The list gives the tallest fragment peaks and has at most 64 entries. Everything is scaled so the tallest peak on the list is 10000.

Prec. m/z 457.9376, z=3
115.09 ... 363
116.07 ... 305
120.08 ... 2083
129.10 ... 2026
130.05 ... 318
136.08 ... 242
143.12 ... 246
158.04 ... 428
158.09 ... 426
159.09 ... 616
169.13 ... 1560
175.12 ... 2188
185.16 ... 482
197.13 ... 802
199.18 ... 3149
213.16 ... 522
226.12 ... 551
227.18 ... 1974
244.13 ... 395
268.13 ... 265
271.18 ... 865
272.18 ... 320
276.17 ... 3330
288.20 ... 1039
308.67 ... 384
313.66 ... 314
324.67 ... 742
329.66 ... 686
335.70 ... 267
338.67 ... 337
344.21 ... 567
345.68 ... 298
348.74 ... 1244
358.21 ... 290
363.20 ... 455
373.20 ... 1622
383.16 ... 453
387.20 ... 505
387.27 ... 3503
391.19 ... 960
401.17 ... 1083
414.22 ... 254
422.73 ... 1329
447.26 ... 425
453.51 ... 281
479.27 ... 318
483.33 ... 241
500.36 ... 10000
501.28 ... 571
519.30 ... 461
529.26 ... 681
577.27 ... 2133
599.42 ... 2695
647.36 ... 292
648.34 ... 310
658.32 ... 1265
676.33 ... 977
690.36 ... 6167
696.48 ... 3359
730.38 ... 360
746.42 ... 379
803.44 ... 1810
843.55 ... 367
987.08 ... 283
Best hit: [Acetyl]-DKDKFPVLVLR
ID confidence: 99%
Calculated monoisotopic mass: 1370.7922 Da; Precursor mass error: -0.9 ppm; Explained intensity: 55%; Protein match: Protocadherin alpha-10 (PCDHA10, Q9Y5I2); Organism: Homo sapiens; Observed mass: 1370.791 Da; Stretches of unproven order: K2-D3
Assignments:
m/z 175.12: y1
m/z 288.20: y2
m/z 387.27: y3
m/z 500.36: y4
m/z 599.42: y5
m/z 696.48: y6
m/z 348.74: y6^2
m/z 843.55: y7
m/z 158.04: b1
m/z 401.17: b3
m/z 529.26: b4
m/z 676.33: b5
m/z 338.67: b5^2
m/z 387.20: b6^2
m/z 158.09: y1-NH3
m/z 271.18: y2-NH3
m/z 483.33: y4-NH3
m/z 268.13: b2-H2O
m/z 383.16: b3-H2O
m/z 658.32: b5-H2O
m/z 329.66: b5-H2O^2
m/z 130.05: a1
m/z 648.34: a5
m/z 169.13: internal PV-CO
m/z 185.16: internal VL-CO
m/z 197.13: internal PV
m/z 213.16: internal VL
m/z 244.13: internal KD
m/z 391.19: internal DKF
m/z 120.08: imm(F)

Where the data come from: In terms of species, the sample is from Homo sapiens. Peptides were produced with trypsin as the protease. Fragmentation | HCD.